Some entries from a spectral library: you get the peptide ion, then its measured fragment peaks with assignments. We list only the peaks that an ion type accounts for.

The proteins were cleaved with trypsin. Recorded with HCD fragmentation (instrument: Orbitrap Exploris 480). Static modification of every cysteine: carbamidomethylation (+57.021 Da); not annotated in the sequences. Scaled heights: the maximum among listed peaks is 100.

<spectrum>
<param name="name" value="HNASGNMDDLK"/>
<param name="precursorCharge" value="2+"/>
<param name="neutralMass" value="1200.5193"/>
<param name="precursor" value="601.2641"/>
<moz>110.071 129.102 130.086 147.113 224.115 235.083 242.187 252.110 260.197 305.136 323.146 362.102 375.224 410.178 490.251 581.242 592.260 592.755 621.291 712.281 792.356 827.310 879.388 924.323 925.310 942.336 950.424 1047.441 1055.423 1064.467</moz>
<rel>100 28 15 35 3 9 5 32 49 9 6 2 17 4 6 10 2 6 3 3 5 5 12 3 7 24 19 4 3 22</rel>
<annotation>"Imm-H" "y1-H2O" "y1-NH3" "y1" "a2" "b2-NH3" "y2-H2O" "b2" "y2" "b3-H2O" "b3" "internal MDD" "y3" "b4" "y4" "b6" "precursor-H2O++" "precursor-NH3++" "y5" "b7" "y7" "b8" "y8" "b9-H2O" "b9-NH3" "b9" "y9" "y10-NH3" "b10" "y10"</annotation>
</spectrum>
How sure: 90%